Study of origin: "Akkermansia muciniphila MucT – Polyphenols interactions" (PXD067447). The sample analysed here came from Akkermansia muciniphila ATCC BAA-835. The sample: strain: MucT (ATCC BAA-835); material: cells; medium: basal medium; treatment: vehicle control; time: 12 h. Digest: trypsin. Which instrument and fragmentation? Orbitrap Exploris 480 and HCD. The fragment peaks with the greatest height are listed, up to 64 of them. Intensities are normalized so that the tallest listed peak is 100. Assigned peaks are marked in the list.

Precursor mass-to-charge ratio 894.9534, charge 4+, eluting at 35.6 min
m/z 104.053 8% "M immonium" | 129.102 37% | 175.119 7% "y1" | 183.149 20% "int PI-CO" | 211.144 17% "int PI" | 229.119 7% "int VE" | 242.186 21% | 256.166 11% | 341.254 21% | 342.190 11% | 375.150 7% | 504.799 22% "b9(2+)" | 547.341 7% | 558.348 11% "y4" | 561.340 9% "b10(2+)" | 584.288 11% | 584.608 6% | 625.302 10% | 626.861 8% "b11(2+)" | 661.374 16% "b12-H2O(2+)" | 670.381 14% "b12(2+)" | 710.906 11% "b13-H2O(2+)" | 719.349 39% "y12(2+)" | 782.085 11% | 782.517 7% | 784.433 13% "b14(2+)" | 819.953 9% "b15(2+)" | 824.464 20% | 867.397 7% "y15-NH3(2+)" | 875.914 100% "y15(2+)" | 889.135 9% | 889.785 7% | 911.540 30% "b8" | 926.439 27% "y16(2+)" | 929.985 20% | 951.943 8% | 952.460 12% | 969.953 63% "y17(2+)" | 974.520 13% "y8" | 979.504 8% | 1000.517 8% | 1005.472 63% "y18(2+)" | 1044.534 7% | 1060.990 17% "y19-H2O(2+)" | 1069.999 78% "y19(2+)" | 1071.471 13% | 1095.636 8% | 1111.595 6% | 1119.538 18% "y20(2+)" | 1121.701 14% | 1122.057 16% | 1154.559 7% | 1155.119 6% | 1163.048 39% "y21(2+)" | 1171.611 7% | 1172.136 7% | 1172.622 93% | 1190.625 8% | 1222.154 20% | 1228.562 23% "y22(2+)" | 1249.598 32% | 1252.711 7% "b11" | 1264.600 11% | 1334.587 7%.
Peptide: KAKPIMLEPIMSVEASTPTDYQGDIMGDLNRR (90%)
PTMs: none | Error: +1.6 ppm | Intensity explained: 57% | Cleavages seen: 14 of 31 | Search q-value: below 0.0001 | Species: Akkermansia muciniphila | Precursor neutral mass: 3575.784 Da